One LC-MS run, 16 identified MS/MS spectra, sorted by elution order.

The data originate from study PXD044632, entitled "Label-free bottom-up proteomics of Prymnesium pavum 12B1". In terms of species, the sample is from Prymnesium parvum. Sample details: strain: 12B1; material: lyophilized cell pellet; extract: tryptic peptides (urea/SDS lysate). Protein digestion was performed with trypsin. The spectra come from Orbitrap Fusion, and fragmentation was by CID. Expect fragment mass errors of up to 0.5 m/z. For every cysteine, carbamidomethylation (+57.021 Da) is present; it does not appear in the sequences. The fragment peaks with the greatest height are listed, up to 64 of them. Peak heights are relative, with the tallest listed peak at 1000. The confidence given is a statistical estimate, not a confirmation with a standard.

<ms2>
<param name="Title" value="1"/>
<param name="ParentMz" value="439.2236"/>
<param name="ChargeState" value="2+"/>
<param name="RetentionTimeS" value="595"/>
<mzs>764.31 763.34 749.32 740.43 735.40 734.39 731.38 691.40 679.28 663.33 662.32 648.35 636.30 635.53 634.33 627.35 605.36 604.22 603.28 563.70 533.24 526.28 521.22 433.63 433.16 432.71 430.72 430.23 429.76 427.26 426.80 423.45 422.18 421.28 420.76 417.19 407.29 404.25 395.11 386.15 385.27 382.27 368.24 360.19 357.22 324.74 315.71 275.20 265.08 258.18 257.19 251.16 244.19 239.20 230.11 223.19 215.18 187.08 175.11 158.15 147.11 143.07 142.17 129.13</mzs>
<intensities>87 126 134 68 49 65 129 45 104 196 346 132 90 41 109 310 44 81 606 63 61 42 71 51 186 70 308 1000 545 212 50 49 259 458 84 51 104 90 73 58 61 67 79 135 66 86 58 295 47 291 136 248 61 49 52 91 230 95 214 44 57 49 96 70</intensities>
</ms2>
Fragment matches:
mz,ion
430.23,parent-18^2
603.28,b5
275.20,y2
258.18,y2-17
422.18,y3
257.19,y2-18
749.32,y6
731.38,b6
634.33,y5
404.25,y3-18
604.22,b5 M+1
521.22,y4
129.13,y1-18
357.22,b3
244.19,b2
147.11,y1
Putative peptide: QDLVM(+15.99)QK 0.99
Elemental formula: C36H64N10O13S
Theoretical neutral mass: 876.4375 Da
Residues the ladder does not order: none

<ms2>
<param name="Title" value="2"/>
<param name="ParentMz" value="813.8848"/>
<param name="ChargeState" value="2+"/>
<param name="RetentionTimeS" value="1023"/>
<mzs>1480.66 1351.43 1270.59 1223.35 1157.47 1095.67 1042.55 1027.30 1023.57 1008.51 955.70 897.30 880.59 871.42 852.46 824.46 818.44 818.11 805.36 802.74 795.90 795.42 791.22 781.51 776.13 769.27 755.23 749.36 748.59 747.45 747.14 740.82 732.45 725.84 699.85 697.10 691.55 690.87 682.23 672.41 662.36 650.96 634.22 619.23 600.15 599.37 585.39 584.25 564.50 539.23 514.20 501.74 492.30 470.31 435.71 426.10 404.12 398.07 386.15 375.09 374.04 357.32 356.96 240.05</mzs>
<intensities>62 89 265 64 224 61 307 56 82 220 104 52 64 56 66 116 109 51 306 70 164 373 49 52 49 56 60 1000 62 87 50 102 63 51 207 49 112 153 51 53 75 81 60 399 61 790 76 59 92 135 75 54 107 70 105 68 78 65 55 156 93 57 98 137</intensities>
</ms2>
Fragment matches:
mz,ion
619.23,y5
1042.55,y9
805.36,parent-18^2
1270.59,y11
1157.47,y10
1008.51,b9
699.85,y12^2
690.87,y12-18^2
818.44,y7
955.70,y8
740.82,b13^2
356.96,b3
1351.43,b12
747.45,y6
404.12,y3
585.39,b5
514.20,y4-18
470.31,b4
852.46,a8
880.59,b8
1480.66,b13
1095.67,b10
386.15,y3-18
672.41,b6
Putative peptide: VEQLDSHAQSQQEK 0.99
Elemental formula: C66H107N21O27
Theoretical neutral mass: 1625.7645 Da
Residues the ladder does not order: V1-E2

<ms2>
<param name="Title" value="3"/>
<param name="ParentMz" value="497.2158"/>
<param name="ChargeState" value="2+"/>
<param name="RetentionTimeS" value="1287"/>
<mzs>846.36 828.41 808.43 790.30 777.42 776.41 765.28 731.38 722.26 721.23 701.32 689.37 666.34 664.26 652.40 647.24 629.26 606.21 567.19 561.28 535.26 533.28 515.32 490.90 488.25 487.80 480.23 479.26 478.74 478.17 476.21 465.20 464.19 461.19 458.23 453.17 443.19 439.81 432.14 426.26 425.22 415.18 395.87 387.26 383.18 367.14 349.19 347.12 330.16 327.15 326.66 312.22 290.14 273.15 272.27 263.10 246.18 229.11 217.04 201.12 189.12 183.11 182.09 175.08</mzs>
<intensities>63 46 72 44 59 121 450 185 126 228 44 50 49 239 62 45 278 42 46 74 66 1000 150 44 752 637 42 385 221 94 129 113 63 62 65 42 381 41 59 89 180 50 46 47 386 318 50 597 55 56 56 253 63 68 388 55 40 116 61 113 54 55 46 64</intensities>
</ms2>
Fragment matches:
mz,ion
533.28,y5
488.25,parent-18^2
347.12,y3
765.28,y7
383.18,y7^2
443.19,b4-18
629.26,b6-18
312.22,b3-18
664.26,y6
476.21,y4
229.11,b2
201.12,a2
458.23,y4-18
175.08,y1
846.36,y8-18
290.14,y2
461.19,b4
Putative peptide: EVTMGEGDR 0.99
Elemental formula: C38H64N12O17S
Theoretical neutral mass: 992.4233 Da
Residues the ladder does not order: E1-V2

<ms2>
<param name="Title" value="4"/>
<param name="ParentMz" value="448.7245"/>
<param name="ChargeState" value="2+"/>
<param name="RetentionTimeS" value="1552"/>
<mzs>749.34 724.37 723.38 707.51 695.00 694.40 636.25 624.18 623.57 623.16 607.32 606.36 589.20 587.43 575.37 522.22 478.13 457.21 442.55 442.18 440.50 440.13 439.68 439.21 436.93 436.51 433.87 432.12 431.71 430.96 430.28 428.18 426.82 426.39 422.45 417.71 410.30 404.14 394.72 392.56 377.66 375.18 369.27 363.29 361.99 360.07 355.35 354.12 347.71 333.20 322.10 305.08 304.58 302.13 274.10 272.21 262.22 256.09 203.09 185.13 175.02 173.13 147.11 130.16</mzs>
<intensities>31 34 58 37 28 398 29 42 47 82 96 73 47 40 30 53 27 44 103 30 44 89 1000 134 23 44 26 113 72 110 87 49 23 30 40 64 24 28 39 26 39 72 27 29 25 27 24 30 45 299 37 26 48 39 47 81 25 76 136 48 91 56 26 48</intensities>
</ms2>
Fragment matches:
mz,ion
439.68,parent-18^2
694.40,y6
203.09,b2
175.02,y1 or a2
623.16,y5
256.09,b3-18
375.18,b4
522.22,y4
428.18,b5-18
185.13,b2-18
274.10,b3
322.10,y2
575.37,b6
Putative peptide: TTATAEFR 0.95
Elemental formula: C38H61N11O14
Theoretical neutral mass: 895.4399 Da
Residues the ladder does not order: A5-E6, F7-R8

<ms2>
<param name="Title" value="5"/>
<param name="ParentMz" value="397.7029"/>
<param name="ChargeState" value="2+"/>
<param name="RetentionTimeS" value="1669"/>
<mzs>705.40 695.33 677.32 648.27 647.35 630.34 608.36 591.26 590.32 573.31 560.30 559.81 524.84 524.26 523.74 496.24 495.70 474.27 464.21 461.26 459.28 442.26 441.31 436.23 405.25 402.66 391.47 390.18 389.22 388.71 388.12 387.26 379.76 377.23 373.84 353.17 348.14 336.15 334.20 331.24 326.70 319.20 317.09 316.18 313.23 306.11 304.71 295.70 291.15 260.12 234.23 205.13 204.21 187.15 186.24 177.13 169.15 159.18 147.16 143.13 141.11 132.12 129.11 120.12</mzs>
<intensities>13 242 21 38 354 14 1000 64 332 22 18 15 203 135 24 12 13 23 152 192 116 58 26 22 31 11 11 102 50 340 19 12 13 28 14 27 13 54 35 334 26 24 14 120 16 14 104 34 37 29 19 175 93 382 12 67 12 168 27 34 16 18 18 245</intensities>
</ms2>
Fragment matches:
mz,ion
608.36,y6
187.15,b2
388.71,parent-18^2
120.12,imm(F)
695.33,y7
461.26,y5
159.18,a2
316.18,b3-18
304.71,y6^2
390.18,y4
204.21,y2
648.27,b7
334.20,b3
405.25,b4
377.23,a4
147.16,y1
319.20,y3
573.31,b6-18
677.32,y7-18
Putative peptide: VSFAADGK 0.99
Elemental formula: C35H55N9O12
Theoretical neutral mass: 793.3970 Da
Residues the ladder does not order: none

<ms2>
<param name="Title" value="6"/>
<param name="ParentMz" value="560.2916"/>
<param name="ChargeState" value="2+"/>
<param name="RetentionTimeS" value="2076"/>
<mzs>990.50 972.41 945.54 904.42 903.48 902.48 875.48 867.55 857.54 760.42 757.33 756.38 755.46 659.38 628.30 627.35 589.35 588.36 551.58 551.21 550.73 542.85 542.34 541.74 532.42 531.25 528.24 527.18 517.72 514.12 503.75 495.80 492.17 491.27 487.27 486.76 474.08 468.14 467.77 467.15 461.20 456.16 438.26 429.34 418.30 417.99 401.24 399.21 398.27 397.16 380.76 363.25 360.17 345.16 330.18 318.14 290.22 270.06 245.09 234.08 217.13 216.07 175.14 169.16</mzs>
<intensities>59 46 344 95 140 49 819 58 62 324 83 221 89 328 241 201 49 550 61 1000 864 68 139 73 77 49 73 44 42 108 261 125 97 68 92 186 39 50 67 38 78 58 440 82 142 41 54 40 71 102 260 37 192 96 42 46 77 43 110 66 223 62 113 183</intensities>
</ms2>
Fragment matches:
mz,ion
551.21,parent-18^2
875.48,y8
588.36,y5
438.26,y8^2
945.54,b9
659.38,y6
760.42,y7
503.75,y9^2
380.76,y7^2
217.13,a2
360.17,b3
418.30,y3
175.14,y1
245.09,b2
429.34,y8-18^2
461.20,b4
290.22,y2
857.54,y8-18
401.24,y3-17
531.25,y4
330.18,y6^2
Putative peptide: LMDTAGLKDR 0.99
Elemental formula: C46H82N14O16S
Theoretical neutral mass: 1118.5754 Da
Residues the ladder does not order: none

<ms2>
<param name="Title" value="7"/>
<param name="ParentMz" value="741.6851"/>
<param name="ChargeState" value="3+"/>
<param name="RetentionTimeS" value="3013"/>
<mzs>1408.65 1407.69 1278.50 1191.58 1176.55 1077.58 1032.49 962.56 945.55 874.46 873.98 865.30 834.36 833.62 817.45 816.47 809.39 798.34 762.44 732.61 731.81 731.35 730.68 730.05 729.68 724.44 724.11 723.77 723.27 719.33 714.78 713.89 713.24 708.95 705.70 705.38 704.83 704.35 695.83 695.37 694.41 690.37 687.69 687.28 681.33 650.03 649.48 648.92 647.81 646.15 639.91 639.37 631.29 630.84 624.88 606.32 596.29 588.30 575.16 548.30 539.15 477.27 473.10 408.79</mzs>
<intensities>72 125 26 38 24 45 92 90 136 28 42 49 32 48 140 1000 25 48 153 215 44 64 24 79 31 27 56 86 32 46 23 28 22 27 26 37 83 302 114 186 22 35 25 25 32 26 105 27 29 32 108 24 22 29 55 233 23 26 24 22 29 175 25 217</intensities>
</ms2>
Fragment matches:
mz,ion
816.47,y8
704.35,b13^2
606.32,y6
408.79,y8^2
695.37,b13-18^2
477.27,y5
762.44,b7
817.45,y8 M+1
945.55,y9
1407.69,b13
639.91,b12^2
649.48,b6
1032.49,y10
962.56,b9
1408.65,b13 M+1
731.35,y14^2
833.62,b8
719.33,y7
1077.58,b10
873.98,b16^2
1191.58,b11
588.30,y6-18
809.39,b15^2
596.29,b11^2
548.30,b5
Putative peptide: AANKYTIAEDNSEPIEGSGTR 0.99
Elemental formula: C92H147N27O37
Theoretical neutral mass: 2222.0451 Da
Residues the ladder does not order: A1-Y5, G17-R21

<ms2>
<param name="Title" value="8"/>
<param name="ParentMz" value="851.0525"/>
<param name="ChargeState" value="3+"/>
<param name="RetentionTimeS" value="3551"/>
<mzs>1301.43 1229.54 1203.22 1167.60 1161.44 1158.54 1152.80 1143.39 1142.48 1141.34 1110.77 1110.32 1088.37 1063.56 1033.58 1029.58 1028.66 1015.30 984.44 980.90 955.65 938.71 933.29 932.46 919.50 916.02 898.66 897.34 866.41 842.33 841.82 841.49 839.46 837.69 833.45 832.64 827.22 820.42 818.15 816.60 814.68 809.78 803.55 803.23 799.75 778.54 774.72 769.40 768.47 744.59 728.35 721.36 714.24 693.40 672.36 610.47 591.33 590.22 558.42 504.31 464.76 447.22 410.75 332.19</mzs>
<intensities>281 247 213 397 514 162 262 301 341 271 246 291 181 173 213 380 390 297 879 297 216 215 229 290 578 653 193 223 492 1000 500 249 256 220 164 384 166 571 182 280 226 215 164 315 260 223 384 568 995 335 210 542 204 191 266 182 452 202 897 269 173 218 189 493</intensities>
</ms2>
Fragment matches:
mz,ion
842.33,y8
984.44,y17^2
916.02,y16^2
919.50,b8
820.42,b7
721.36,b6
332.19,y3
866.41,y15^2
591.33,y6
1167.60,b20^2
980.90,b16^2
1301.43,y11
504.31,y5
1110.77,b19^2
447.22,y4
1203.22,b21^2
1033.58,b9
728.35,y7
693.40,a6
410.75,b7^2
818.15,y21^3
1158.54,b20-18^2
Putative peptide: VLQENHVVNGCCWLNHSGDNAK 0.99
Elemental formula: C106H163N35O35S2
Theoretical neutral mass: 2550.1492 Da
Residues the ladder does not order: L2-N5, G10-C11, C12-L14

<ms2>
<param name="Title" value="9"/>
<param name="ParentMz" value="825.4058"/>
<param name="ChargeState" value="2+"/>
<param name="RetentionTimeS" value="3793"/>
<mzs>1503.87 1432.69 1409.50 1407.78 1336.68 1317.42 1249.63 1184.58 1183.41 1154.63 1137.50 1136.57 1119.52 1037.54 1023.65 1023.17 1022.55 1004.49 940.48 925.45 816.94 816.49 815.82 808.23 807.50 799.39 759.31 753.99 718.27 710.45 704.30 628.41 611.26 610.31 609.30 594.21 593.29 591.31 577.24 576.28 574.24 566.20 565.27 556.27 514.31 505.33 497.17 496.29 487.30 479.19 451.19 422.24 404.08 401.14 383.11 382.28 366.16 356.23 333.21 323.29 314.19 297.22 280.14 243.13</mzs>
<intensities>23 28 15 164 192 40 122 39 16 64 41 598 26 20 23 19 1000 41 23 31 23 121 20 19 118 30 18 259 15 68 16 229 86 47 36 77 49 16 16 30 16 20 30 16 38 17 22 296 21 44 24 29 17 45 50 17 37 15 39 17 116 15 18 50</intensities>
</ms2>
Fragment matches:
mz,ion
1022.55,y9
1136.57,y10
496.29,y4 or b5-18
628.41,b6
1336.68,y12
1407.78,y13
1249.63,y11
816.49,parent-18^2
807.50,y7-17
314.19,b3
611.26,b6-17
710.45,y6
1154.63,b11
243.13,b2
383.11,b4-18
610.31,b6-18
401.14,b4
479.19,y4-17
1004.49,y9-18
333.21,y3
514.31,b5
609.30,y5
925.45,y8
1432.69,b13
1119.52,y10-17
940.48,b9
1503.87,b14
Putative peptide: NQASLNPTNTIYDAK 0.99
Elemental formula: C70H112N20O26
Theoretical neutral mass: 1648.8057 Da
Residues the ladder does not order: N1-Q2, T8-N9

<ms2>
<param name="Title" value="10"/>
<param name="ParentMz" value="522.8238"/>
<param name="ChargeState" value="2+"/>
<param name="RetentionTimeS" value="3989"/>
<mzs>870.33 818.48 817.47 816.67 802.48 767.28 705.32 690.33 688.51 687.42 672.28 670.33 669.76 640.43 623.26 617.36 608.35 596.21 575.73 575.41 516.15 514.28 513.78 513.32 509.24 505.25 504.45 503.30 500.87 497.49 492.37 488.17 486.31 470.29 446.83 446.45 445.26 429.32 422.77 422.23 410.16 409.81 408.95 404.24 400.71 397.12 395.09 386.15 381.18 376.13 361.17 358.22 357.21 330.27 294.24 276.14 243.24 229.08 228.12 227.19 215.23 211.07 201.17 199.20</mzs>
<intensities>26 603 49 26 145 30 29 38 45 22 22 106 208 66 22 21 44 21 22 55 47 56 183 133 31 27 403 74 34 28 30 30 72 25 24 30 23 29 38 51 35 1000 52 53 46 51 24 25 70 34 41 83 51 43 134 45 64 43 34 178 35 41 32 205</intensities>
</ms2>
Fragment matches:
mz,ion
409.81,y7^2
818.48,y7
199.20,a2
513.78,parent-18^2
227.19,b2
294.24,y2
404.24,y3-18
422.23,y3
276.14,y2-18
608.35,y5
623.26,b6
Putative peptide: LLPLADKFK 0.95
Elemental formula: C51H85N11O12
Theoretical neutral mass: 1043.6379 Da
Residues the ladder does not order: P3-L4, A5-D6, F8-K9

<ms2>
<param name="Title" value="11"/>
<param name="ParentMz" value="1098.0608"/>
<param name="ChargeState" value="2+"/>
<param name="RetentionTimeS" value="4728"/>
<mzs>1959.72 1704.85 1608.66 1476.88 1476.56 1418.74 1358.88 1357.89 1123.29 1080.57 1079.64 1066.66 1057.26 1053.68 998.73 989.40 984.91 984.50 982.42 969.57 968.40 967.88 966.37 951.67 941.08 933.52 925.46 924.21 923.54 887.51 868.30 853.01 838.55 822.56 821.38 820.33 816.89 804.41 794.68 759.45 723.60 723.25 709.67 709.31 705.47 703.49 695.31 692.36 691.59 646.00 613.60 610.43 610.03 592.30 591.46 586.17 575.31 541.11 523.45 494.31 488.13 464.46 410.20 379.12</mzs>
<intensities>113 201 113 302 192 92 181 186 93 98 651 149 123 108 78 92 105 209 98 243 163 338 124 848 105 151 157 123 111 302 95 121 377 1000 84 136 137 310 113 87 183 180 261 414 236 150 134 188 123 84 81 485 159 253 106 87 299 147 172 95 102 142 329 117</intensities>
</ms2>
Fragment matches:
mz,ion
951.67,b18-18^2
804.41,y15^2
1476.88,y14
984.50,b9
1704.85,y16
966.37,b9-18
853.01,y16^2
1053.68,b10-18
488.13,y4
Putative peptide: LLTYPMPPASDGHAQQVLTR 0.90
Elemental formula: C97H155N27O29S
Theoretical neutral mass: 2194.1205 Da
Residues the ladder does not order: L1-Y4, P7-A9, S10-Q16, V17-R20

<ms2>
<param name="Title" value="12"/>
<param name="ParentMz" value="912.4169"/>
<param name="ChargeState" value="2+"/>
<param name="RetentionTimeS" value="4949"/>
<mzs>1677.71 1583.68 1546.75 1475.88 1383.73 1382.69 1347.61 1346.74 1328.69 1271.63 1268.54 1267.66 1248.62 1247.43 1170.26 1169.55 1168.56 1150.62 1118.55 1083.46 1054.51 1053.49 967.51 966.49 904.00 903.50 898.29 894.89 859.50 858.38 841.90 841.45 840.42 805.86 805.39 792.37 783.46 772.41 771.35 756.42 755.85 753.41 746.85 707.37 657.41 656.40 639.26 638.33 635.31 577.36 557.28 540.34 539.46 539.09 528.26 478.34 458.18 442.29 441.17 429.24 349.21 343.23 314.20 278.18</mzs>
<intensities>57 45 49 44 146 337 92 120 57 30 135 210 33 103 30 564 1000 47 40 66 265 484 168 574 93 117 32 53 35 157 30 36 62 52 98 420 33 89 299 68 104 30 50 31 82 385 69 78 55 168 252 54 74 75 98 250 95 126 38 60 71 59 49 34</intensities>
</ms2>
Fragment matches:
mz,ion
1168.56,y10
966.49,y8
1169.55,y10 M+1
1053.49,y9
656.40,b6
1382.69,y12
771.35,b7
1054.51,y9 M+1
557.28,b5
478.34,y4
1267.66,y11
577.36,y5
967.51,y8 M+1
858.38,b8
1383.73,y12 M+1
1268.54,y11 M+1
442.29,b4
1346.74,b12
903.50,parent-18^2
755.85,y13^2
805.39,y14^2
1347.61,b12 M+1
772.41,b7 M+1
657.41,b6 M+1
638.33,b6-18
349.21,y3
840.42,b8-18
1677.71,b15
1328.69,b12-18
746.85,y13-18^2
314.20,b3
1546.75,b14
1150.62,y10-18
1475.88,b13
1118.55,b10
859.50,b8 M+1
278.18,y2
753.41,b7-18
Putative peptide: VDVQDVDSPYEVEAMK 0.99
Elemental formula: C78H122N18O30S
Theoretical neutral mass: 1822.8295 Da
Residues the ladder does not order: V1-D2, P9-Y10

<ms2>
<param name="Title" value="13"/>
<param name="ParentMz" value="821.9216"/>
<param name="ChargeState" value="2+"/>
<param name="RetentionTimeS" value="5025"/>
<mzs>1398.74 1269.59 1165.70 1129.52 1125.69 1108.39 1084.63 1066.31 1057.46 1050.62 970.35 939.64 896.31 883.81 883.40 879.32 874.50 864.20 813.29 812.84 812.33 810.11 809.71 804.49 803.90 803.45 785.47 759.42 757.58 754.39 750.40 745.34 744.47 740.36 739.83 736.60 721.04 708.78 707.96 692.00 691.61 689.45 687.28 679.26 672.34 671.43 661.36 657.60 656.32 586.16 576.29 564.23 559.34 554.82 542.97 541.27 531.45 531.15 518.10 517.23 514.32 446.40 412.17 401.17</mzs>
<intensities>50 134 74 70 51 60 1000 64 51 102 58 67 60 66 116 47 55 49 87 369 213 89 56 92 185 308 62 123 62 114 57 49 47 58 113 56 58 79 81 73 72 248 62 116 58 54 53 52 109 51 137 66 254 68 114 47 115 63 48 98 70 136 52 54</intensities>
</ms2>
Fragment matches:
mz,ion
1084.63,y10
812.84,parent-18^2
559.34,b6
1269.59,y13
531.45,a6
542.97,y10^2
656.32,b7
692.00,y14^2
970.35,y9-17
541.27,b6-18
Putative peptide: LFIGGAPPGTDEEALR 0.90
Elemental formula: C73H115N19O24
Theoretical neutral mass: 1641.8362 Da
Residues the ladder does not order: L1-F2, G4-A6, P8-R16

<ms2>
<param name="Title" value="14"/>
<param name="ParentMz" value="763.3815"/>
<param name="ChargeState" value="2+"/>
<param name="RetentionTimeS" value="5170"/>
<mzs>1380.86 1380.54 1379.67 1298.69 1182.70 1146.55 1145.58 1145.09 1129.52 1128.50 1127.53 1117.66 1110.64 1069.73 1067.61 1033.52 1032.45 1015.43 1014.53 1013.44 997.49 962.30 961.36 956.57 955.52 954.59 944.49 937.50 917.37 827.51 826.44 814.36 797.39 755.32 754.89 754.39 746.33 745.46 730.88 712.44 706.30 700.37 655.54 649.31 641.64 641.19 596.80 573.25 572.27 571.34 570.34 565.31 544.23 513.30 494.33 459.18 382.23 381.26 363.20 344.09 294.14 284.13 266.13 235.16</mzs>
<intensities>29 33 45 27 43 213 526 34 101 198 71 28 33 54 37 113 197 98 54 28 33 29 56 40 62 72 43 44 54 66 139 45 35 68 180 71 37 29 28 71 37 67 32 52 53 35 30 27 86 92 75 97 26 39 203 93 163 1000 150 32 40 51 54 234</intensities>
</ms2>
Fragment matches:
mz,ion
381.26,y3
1145.58,b10
1146.55,b10 M+1
494.33,y4
1128.50,b10-17
1032.45,b9
382.23,y3 M+1
363.20,y3-18
826.44,y7
1033.52,b9 M+1
1129.52,b10-17 M+1
1015.43,b9-17
565.31,y5
459.18,b4
572.27,b5
954.59,y8
712.44,y6
754.39,parent-18^2
1127.53,b10-18
700.37,b6
827.51,y7 M+1
961.36,b8
266.13,y2-18
1014.53,b9-18
649.31,y11^2
284.13,y2
1379.67,b12
814.36,b7
937.50,y8-17
1182.70,y10
944.49,b8-17
1067.61,y9
797.39,b7-17
1380.54,b12 M+1
344.09,b3
962.30,b8 M+1
1117.66,a10
573.25,b5 M+1
544.23,a5
Putative peptide: DIDDLQNFAIPHK 0.99
Elemental formula: C68H104N18O22
Theoretical neutral mass: 1524.7573 Da
Residues the ladder does not order: D1-I2

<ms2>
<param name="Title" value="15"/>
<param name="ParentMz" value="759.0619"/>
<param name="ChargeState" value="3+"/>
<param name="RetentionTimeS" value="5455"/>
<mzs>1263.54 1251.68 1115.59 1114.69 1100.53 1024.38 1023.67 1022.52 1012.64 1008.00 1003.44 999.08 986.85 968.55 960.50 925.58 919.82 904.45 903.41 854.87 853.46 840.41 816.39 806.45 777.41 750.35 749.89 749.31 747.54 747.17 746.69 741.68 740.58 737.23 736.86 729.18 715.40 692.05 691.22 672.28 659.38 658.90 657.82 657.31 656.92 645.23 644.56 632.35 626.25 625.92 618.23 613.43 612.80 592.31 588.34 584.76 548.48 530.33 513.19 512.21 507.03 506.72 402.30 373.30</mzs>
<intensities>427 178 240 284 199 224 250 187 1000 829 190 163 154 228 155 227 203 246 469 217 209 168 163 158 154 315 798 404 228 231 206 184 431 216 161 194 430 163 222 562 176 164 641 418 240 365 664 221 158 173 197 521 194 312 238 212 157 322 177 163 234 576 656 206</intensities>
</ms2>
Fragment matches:
mz,ion
1012.64,y10
1008.00,y19^2
644.56,y6
506.72,y10^2
715.40,y7
1263.54,b11
588.34,y11^2
632.35,b11^2
853.46,b8-17
1100.53,b10
816.39,b15^2
Putative peptide: FLPDKPDGETYPSLAPLSISK 0.90
Elemental formula: C105H163N23O33
Theoretical neutral mass: 2274.1784 Da
Residues the ladder does not order: F1-L2, P3-T10, P12-L14, P16-K21

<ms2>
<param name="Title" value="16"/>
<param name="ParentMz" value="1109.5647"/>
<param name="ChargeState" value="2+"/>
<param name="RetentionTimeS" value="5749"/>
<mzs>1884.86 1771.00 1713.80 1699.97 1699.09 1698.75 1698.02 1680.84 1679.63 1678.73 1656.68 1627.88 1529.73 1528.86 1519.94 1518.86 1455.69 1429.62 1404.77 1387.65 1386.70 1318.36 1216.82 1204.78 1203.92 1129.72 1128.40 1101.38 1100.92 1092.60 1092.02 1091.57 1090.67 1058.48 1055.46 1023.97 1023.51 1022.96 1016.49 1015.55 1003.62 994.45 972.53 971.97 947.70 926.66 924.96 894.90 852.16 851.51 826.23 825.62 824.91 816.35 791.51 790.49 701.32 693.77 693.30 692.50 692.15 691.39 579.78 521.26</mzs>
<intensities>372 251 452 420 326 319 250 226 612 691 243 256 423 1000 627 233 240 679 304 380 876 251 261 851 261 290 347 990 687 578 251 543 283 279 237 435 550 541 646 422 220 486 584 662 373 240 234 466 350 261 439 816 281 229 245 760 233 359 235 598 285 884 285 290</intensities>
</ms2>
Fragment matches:
mz,ion
1101.38,parent-17^2
691.39,y7
790.49,y8
1100.92,parent-18^2
1015.55,b9
1128.40,b10
521.26,y5
1090.67,y11
1203.92,y12
1698.02,b16
791.51,y8 M+1
1518.86,y15
1003.62,y10
Putative peptide: LTQYGHDSILSNVVGLADTSK 0.90
Elemental formula: C96H156N26O34
Theoretical neutral mass: 2217.1277 Da
Residues the ladder does not order: L1-H6, D7-I9, N12-V13, G15-L16, A17-K21